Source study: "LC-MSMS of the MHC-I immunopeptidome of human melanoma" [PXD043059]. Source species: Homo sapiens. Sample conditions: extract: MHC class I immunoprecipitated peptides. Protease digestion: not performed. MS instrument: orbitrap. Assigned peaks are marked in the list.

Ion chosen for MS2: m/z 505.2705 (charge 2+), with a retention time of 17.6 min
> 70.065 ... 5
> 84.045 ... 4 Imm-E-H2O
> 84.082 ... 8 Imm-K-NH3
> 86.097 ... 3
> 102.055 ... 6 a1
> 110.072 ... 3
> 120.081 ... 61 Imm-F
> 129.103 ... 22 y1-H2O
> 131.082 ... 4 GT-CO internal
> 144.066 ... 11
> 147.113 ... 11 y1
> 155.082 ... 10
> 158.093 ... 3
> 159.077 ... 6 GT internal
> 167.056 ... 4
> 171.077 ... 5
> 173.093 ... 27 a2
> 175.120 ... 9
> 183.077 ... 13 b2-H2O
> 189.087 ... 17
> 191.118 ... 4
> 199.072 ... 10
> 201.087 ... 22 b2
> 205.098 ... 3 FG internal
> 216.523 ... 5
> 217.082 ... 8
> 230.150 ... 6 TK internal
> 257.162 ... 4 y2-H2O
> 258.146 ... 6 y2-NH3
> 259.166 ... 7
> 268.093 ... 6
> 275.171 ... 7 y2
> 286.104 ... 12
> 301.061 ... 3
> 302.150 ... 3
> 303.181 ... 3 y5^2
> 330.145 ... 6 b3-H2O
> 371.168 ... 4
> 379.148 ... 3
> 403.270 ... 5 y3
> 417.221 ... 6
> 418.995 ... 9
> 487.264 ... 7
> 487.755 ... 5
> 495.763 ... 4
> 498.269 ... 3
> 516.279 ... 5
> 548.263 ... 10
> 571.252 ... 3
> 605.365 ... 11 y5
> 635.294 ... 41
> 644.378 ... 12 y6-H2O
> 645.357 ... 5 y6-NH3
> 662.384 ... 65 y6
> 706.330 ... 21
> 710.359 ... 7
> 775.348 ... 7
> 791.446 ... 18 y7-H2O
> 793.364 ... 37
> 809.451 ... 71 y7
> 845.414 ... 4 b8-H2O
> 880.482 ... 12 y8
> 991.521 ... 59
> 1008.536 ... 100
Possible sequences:
- EAFGTTKQK, 99%
Mass error: +2.4 ppm; Explained intensity: 48%; Organism: Homo sapiens; Observed mass: 1008.526 Da; Residues the ladder does not order: none